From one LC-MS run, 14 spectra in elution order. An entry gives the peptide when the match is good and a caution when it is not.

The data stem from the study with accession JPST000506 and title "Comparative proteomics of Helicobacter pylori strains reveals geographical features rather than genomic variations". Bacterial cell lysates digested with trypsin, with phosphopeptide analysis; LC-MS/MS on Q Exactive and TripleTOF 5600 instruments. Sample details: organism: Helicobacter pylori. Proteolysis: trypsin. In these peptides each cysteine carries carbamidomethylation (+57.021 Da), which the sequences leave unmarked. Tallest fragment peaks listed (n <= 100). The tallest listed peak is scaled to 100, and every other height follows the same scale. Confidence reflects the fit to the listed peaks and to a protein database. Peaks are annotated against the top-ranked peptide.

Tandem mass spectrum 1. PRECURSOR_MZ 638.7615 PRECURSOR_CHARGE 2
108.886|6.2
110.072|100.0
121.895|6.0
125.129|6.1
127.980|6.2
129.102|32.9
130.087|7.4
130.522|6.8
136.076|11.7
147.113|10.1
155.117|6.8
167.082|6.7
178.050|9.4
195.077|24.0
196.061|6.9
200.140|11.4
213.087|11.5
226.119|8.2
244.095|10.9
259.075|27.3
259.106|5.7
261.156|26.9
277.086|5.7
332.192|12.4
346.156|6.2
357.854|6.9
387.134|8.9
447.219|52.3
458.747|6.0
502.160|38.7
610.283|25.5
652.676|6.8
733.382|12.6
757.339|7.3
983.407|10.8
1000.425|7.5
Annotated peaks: 147.11 y1+; 261.16 y2+; 332.19 y3+; 447.22 y4+; 610.28 y5+; 1000.43 y8+; 277.09 b2+; 129.10 y1-H2O+; 130.09 y1-NH3+; 983.41 y8-NH3+; 213.09 b2-CH4SO+; 259.08 b2-H2O+; 387.13 b3-H2O+; 502.16 b4-H2O+; 244.10 int. QD; 136.08 Y immonium
Peptide: EM(+15.99)QDFYDANK - 99%
Calculated mass: 1275.5078 Da; Precursor mass error: +0.5 ppm; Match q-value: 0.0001; Species: Helicobacter pylori; Order not shown by the fragments: E1-M2, Q3-F5

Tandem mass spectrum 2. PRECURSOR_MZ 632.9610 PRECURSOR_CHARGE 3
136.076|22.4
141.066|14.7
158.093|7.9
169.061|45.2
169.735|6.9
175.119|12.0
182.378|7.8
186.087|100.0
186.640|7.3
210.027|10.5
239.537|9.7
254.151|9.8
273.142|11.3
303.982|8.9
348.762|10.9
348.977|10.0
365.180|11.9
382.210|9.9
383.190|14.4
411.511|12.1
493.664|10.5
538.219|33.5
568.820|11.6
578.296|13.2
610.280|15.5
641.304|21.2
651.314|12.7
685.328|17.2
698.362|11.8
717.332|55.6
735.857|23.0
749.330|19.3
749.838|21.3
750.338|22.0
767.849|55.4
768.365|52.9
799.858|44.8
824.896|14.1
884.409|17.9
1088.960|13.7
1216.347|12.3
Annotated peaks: 175.12 y1+; 610.28 y10++; 749.33 y12++; 799.86 y13++; 186.09 b2+; 717.33 y12-CH4SO++; 169.06 b2-NH3+; 382.21 b4-H2O+; 383.19 b4-NH3+; 158.09 a2+; 136.08 Y immonium; 749.84 y12++ 13C; 750.34 y12++ 13C2
Peptide: ANLTYDSDRVHM(+15.99)VM(+15.99)GR - 90%
Calculated mass: 1895.8618 Da; Precursor mass error: -0.3 ppm; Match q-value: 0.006; Order not shown by the fragments: A1-N2, Y5-D6, S7-G15

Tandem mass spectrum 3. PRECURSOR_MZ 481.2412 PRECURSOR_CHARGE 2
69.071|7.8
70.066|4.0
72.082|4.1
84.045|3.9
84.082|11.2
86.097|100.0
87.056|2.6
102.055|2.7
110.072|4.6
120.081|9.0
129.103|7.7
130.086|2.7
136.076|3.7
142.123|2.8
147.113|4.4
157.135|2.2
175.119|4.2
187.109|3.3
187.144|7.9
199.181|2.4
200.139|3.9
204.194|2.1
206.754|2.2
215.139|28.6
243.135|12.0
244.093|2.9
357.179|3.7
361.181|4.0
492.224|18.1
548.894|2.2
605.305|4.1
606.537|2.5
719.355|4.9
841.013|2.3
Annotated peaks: 175.12 y1+; 361.18 y3+; 492.22 y4+; 605.31 y5+; 719.36 y6+; 243.14 b2+; 357.18 b3+; 215.14 a2+; 244.09 int. EN; 84.05 E-H2O immonium; 86.10 L/I immonium; 87.06 N immonium; 102.06 E immonium
Peptide: IENLMGER - 99%
Calculated mass: 960.4699 Da; Precursor mass error: -2.1 ppm; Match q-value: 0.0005; Order not shown by the fragments: I1-E2, G6-E7

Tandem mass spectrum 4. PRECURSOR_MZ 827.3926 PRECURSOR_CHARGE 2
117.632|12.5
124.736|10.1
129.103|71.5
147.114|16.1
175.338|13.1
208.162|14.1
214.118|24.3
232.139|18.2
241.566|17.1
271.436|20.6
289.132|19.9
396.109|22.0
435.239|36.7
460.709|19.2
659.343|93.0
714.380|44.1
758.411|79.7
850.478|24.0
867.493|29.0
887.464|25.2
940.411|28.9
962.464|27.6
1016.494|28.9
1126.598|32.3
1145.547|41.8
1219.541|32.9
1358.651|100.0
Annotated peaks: 147.11 y1+; 435.24 y3+; 940.41 y8+; 714.38 b6+; 1219.54 b11+; 129.10 y1-H2O+
Peptide: LRDLTDAGMMDCKK - 60%; something unlisted - 40%

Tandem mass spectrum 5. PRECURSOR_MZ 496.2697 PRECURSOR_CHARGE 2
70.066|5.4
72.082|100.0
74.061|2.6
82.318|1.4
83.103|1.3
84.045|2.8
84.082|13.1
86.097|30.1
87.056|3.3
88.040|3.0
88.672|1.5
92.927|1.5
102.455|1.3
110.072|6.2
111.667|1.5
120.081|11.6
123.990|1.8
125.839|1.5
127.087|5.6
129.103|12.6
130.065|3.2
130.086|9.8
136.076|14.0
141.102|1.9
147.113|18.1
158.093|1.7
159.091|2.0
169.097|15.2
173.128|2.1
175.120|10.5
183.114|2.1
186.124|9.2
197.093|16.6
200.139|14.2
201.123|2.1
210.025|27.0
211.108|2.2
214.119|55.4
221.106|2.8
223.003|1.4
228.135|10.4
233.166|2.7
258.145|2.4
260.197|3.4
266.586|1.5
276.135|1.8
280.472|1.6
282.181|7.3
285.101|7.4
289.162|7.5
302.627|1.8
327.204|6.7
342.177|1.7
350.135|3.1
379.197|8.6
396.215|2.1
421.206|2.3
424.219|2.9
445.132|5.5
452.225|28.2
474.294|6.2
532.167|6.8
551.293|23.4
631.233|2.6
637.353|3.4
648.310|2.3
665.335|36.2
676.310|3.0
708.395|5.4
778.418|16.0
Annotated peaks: 175.12 y1+; 289.16 y2+; 452.23 y3+; 551.29 y4+; 665.34 y5+; 778.42 y6+; 214.12 b2+; 327.20 b3+; 158.09 y1-NH3+; 648.31 y5-NH3+; 197.09 b2-NH3+; 424.22 b4-NH3+; 186.12 a2+; 200.14 int. NL-CO; 228.14 int. NL; 342.18 int. NLN; 72.08 V immonium; 86.10 L/I immonium; 87.06 N immonium; 136.08 Y immonium
Peptide: VNLNVYNR - 99%
Calculated mass: 990.5247 Da; Precursor mass error: +0.2 ppm; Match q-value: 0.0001; Order not shown by the fragments: V1-N2
Looks chimeric with: M(+15.99)HCSVM(+15.99)AYDVIK, 3+, precursor 495.89. Ions: 147.11 y1+; 260.20 y2+; 285.10 b2+; 445.13 b3+; 474.29 y4+; 532.17 b4+; 631.23 b5+; 637.35 y5+; 708.40 y6+

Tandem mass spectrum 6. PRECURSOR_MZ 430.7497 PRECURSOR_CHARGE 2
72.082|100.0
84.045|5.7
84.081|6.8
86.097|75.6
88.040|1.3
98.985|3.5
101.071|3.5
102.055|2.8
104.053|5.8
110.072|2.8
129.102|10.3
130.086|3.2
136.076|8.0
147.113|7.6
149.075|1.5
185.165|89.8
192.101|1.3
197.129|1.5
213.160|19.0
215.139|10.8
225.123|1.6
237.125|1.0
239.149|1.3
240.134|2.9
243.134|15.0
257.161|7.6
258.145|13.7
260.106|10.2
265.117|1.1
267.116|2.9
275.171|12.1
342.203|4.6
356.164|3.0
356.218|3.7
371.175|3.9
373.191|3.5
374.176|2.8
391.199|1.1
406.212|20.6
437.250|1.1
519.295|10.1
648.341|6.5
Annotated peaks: 147.11 y1+; 275.17 y2+; 406.21 y3+; 519.30 y4+; 648.34 y5+; 213.16 b2+; 342.20 b3+; 129.10 y1-H2O+; 130.09 y1-NH3+; 257.16 y2-H2O+; 258.15 y2-NH3+; 185.17 a2+; 215.14 int. LE-CO; 225.12 int. LE-H2O; 243.13 int. LE; 260.11 int. MQ; 356.16 int. EIM-H2O; 356.22 int. LEI; 373.19 int. IMQ; 374.18 int. EIM; 72.08 V immonium; 84.05 E-H2O immonium; 84.08 K-NH3 immonium; 86.10 L/I immonium; 101.07 Q immonium; 102.06 E immonium; 104.05 M immonium
Peptide: VLEIMQK - 99%
Calculated mass: 859.4837 Da; Precursor mass error: +1.3 ppm; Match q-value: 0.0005; Order not shown by the fragments: V1-L2

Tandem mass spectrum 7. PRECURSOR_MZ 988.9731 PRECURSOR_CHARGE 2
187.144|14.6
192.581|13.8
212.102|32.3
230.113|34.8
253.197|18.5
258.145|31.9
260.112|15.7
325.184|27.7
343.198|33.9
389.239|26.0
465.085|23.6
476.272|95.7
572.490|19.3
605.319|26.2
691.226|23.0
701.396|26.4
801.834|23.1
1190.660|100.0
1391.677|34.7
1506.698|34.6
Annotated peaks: 389.24 y3+; 476.27 y4+; 605.32 y5+; 1391.68 y12+; 1506.70 y13+; 230.11 b3+; 343.20 b4+; 258.15 y2-H2O+; 212.10 b3-H2O+; 325.18 b4-H2O+
Peptide: GATIQDKNDDSNLESLEK - 90%
Calculated mass: 1975.9334 Da; Precursor mass error: -0.9 ppm; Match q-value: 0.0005; Order not shown by the fragments: G1-T3, K7-L13, L16-K18

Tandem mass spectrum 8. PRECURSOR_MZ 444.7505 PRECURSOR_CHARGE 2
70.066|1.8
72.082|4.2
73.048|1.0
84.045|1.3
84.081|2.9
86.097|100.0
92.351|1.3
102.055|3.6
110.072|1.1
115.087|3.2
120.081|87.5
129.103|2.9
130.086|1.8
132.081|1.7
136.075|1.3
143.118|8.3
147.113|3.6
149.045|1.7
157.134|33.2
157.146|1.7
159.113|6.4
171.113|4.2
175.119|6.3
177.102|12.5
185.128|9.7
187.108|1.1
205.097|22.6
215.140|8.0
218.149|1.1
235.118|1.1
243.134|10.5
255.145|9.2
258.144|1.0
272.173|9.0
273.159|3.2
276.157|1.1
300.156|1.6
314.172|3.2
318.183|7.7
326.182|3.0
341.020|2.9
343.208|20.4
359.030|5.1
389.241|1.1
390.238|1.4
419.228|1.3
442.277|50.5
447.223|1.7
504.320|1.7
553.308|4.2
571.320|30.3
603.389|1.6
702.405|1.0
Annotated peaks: 175.12 y1+; 272.17 y2+; 343.21 y3+; 442.28 y4+; 571.32 y5+; 205.10 b2+; 318.18 b3+; 447.22 b4+; 255.15 y2-NH3+; 326.18 y3-NH3+; 553.31 y5-H2O+; 177.10 a2+; 419.23 a4+; 143.12 int. GL-CO; 171.11 int. GL; 215.14 int. LE-CO; 243.13 int. LE; 300.16 int. GLE; 70.07 P immonium; 72.08 V immonium; 84.05 E-H2O immonium; 86.10 L/I immonium; 102.06 E immonium; 120.08 F immonium
Peptide: FGLEVAPR - 99%
Calculated mass: 887.4865 Da; Precursor mass error: -0.1 ppm; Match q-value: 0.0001; Species: Helicobacter pylori; Order not shown by the fragments: F1-G2

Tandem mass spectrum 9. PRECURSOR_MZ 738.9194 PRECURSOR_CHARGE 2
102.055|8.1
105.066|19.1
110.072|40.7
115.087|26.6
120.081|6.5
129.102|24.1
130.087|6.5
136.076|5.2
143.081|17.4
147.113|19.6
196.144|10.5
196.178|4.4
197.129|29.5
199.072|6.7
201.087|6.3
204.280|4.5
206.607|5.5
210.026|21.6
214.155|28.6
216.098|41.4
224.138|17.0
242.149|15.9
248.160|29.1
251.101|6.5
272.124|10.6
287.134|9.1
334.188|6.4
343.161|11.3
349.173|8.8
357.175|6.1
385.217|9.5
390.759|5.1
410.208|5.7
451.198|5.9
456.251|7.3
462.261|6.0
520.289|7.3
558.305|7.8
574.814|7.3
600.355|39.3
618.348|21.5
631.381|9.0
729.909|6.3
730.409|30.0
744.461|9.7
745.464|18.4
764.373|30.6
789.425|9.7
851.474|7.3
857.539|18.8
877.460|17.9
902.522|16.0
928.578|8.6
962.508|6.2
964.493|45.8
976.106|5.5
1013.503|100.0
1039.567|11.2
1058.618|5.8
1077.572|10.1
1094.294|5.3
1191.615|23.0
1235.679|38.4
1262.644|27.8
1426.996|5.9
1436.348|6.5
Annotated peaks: 147.11 y1+; 248.16 y2+; 385.22 y3+; 789.43 y6+; 902.52 y7+; 1039.57 y8+; 520.29 y8++; 1235.68 y10+; 618.35 y10++; 242.15 b2+; 851.47 b7+; 129.10 y1-H2O+; 130.09 y1-NH3+; 224.14 b2-H2O+; 558.31 b5-NH3+; 962.51 b8-NH3+; 214.16 a2+; 729.91 p-H2O++; 730.41 p-NH3++; 334.19 int. PVH; 110.07 H immonium; 136.08 Y immonium
Peptide: QLPVHLYQIHTK - 99%
Calculated mass: 1475.8249 Da; Precursor mass error: -0.4 ppm; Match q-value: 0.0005; Species: Helicobacter pylori; Order not shown by the fragments: Q1-L2, P3-V4, Q8-I9
Looks chimeric with: SQANLSISQSLSDK, 2+, precursor 739.38. Ions: 216.10 b2+; 287.13 b3+; 349.17 y3+; 764.37 y7+; 877.46 y8+; 964.49 y9+; 1077.57 y10+; 1191.62 y11+

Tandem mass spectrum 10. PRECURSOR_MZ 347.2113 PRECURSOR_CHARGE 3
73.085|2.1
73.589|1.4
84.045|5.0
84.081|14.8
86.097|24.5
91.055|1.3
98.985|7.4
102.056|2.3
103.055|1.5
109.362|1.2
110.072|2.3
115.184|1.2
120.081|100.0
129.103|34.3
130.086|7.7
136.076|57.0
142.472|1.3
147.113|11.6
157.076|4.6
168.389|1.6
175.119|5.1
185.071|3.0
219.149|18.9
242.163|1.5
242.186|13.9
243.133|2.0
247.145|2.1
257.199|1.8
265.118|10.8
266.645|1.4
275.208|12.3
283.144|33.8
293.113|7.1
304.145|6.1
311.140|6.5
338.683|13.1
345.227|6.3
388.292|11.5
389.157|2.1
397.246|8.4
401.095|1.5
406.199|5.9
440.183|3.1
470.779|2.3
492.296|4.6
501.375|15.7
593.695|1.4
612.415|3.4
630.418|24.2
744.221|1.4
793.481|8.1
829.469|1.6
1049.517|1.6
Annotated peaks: 147.11 y1+; 275.21 y2+; 388.29 y3+; 501.38 y4+; 630.42 y5+; 793.48 y6+; 397.25 y6++; 470.78 y7++; 247.15 b2+; 129.10 y1-H2O+; 130.09 y1-NH3+; 257.20 y2-H2O+; 219.15 a2+; 242.19 int. LK; 243.13 int. EI; 265.12 int. YE-CO; 283.14 int. FY-CO; 293.11 int. YE; 311.14 int. FY; 406.20 int. YEI; 440.18 int. FYE; 84.05 E-H2O immonium; 84.08 K-NH3 immonium; 86.10 L/I immonium; 102.06 E immonium; 120.08 F immonium; 136.08 Y immonium
Peptide: VFYEILKK - 99%
Calculated mass: 1038.6114 Da; Precursor mass error: +0.7 ppm; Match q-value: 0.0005; Species: Helicobacter pylori; Order not shown by the fragments: none

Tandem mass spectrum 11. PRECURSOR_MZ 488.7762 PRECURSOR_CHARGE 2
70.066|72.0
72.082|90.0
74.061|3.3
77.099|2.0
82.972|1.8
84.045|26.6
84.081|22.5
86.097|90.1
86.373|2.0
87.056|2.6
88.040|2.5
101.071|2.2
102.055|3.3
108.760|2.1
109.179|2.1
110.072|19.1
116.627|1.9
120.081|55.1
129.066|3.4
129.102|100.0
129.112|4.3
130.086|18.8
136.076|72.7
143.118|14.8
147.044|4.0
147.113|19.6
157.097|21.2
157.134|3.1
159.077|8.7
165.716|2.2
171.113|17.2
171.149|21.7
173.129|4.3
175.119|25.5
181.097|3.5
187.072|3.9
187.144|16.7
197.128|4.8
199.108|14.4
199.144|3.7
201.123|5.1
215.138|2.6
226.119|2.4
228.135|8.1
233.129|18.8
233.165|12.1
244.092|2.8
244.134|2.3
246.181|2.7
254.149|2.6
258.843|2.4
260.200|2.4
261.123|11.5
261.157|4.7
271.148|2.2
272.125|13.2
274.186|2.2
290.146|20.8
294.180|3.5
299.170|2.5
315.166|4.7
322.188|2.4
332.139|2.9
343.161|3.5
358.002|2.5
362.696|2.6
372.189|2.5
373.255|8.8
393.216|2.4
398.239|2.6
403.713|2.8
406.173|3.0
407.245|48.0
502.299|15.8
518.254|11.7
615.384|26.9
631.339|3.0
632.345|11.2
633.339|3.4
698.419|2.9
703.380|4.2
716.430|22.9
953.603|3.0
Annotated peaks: 175.12 y1+; 274.19 y2+; 373.26 y3+; 502.30 y4+; 615.38 y5+; 716.43 y6+; 407.25 y7++; 261.12 b2+; 698.42 y6-H2O+; 398.24 y7-H2O++; 233.13 a2+; 171.11 int. PT-CO; 171.15 int. VV-CO; 181.10 int. PT-H2O; 187.14 int. TL-CO; 197.13 int. TL-H2O; 199.11 int. PT; 199.14 int. VV; 215.14 int. TL; 70.07 P immonium; 72.08 V immonium; 74.06 T immonium; 84.05 E-H2O immonium; 86.10 L/I immonium; 102.06 E immonium; 129.11 R immonium; 136.08 Y immonium
Peptide: YPTLEVVR - 99%
Calculated mass: 975.5389 Da; Precursor mass error: -1.1 ppm; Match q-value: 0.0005; Species: Helicobacter pylori; Order not shown by the fragments: none
Looks chimeric with: GVDALLDDR, 2+, precursor 487.25. Ions: 157.10 b2+; 272.13 b3+; 290.15 y2+; 343.16 b4+; 518.25 y4+; 631.34 y5+

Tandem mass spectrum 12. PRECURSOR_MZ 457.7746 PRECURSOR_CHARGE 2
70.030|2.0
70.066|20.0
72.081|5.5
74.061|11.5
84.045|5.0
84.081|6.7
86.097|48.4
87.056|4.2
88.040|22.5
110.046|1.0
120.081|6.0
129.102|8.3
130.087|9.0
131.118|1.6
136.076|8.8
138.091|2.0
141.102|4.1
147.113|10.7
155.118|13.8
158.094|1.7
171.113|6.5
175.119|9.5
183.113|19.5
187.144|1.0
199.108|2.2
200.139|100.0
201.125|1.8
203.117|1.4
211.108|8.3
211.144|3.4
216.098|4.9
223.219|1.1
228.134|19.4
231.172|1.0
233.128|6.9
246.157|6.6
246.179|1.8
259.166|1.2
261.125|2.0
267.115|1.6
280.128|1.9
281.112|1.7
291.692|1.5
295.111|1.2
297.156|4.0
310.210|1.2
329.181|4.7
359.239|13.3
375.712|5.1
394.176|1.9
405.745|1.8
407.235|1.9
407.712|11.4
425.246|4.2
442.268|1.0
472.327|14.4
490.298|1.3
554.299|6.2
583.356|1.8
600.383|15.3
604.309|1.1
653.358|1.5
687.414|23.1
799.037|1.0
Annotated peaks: 175.12 y1+; 246.16 y2+; 359.24 y3+; 472.33 y4+; 600.38 y5+; 687.41 y6+; 228.13 b2+; 158.09 y1-NH3+; 583.36 y5-NH3+; 211.11 b2-NH3+; 297.16 b3-H2O+; 87.06 a1+; 200.14 a2+; 183.11 int. LS-H2O; 201.13 int. LS; 216.10 int. SQ; 329.18 int. LSQ; 442.27 int. LSQI; 84.05 Q-NH3 immonium; 86.10 L/I immonium
Peptide: NLSQILAR - 99%
Calculated mass: 913.5345 Da; Precursor mass error: +0.1 ppm; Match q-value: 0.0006; Order not shown by the fragments: N1-L2

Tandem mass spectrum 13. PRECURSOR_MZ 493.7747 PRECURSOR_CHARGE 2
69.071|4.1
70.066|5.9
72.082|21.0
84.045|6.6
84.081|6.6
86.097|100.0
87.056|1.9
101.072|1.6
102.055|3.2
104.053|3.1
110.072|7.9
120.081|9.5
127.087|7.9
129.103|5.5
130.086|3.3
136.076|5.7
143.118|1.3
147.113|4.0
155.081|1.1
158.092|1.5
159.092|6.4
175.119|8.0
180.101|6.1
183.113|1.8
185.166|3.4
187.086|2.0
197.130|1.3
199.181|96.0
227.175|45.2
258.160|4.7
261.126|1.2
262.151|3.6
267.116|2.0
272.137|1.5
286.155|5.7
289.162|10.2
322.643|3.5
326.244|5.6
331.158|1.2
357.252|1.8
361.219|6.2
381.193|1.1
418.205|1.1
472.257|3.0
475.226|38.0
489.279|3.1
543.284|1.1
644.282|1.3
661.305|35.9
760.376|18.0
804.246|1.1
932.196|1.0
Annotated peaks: 175.12 y1+; 289.16 y2+; 418.21 y3+; 475.23 y4+; 661.31 y5+; 331.16 y5++; 760.38 y6+; 227.18 b2+; 326.24 b3+; 158.09 y1-NH3+; 272.14 y2-NH3+; 644.28 y5-NH3+; 322.64 y5-NH3++; 199.18 a2+; 258.16 int. VW-CO; 286.16 int. VW; 72.08 V immonium; 84.05 E-H2O immonium; 86.10 L/I immonium; 87.06 N immonium; 102.06 E immonium; 159.09 W immonium
Peptide: LIVWGENR - 99%
Calculated mass: 985.5345 Da; Precursor mass error: +0.3 ppm; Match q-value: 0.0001; Order not shown by the fragments: none

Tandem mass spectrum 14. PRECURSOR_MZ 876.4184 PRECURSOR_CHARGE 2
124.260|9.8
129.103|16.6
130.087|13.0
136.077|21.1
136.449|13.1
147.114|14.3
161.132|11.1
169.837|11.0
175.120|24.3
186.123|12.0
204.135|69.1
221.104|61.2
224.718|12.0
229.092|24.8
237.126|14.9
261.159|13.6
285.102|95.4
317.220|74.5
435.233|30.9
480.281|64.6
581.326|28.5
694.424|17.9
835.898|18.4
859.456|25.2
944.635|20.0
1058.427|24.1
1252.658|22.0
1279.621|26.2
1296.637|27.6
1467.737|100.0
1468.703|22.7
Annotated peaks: 147.11 y1+; 204.14 y2+; 317.22 y3+; 480.28 y4+; 581.33 y5+; 694.42 y6+; 1252.66 y11+; 1467.74 y13+; 285.10 b2+; 1058.43 b9+; 129.10 y1-H2O+; 130.09 y1-NH3+; 186.12 y2-H2O+; 221.10 b2-CH4SO+; 136.08 Y immonium
Peptide: M(+15.99)HSQNDSLEITYLGK - 99%
Calculated mass: 1750.8196 Da; Precursor mass error: +1.5 ppm; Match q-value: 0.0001; Species: Helicobacter pylori; Order not shown by the fragments: M1-H2, S3-Q4, N5-E9